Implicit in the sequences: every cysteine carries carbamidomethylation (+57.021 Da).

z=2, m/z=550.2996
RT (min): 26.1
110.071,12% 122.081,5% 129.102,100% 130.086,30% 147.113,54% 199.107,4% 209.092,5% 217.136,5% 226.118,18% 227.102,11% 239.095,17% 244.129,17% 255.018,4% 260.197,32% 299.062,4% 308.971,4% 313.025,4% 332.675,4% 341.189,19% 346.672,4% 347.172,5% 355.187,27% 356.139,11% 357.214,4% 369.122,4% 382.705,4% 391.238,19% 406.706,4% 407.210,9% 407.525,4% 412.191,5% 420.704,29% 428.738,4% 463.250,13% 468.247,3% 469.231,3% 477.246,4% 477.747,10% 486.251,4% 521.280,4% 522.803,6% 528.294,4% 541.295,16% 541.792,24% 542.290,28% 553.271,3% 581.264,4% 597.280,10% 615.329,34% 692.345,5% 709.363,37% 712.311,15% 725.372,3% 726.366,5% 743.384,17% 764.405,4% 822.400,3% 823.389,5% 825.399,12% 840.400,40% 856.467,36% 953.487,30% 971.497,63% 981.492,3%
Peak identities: Imm-H at 110.07 | y1-H2O at 129.10 | y1-NH3 at 130.09 | y1 at 147.11 | b2-H2O at 226.12 | b2-NH3 at 227.10 | b2 at 244.13 | y2 at 260.20 | b6-NH3++ at 346.67 | b6++ at 355.19 | internal SHM at 356.14 | b3 at 357.21 | y3 at 391.24 | b7-NH3++ at 412.19 | b7++ at 420.70 | y7++ at 428.74 | b4-NH3 at 468.25 | b8++ at 477.25 | y8++ at 486.25 | y4 at 528.29 | p-H2O++ at 541.30 | p-NH3++ at 541.79 | p-NH3++ isotope at 542.29 | y5 at 615.33 | b6 at 709.36 | y6-H2O at 725.37 | y6-NH3 at 726.37 | y6 at 743.38 | b7-H2O at 822.40 | b7 at 840.40 | y7 at 856.47 | b8 at 953.49 | y8 at 971.50
Leading candidate: KDLQSHMIK (firm, 99%)
Molecular formula: C47H82N14O14S; From protein: Zinc finger and BTB domain-containing protein 48 (ZBTB48, P10074); Location: 391-399; Residues whose order the peaks leave open: none

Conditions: Organism of origin: Homo sapiens. Protease: trypsin. The experiment used HCD for fragmentation.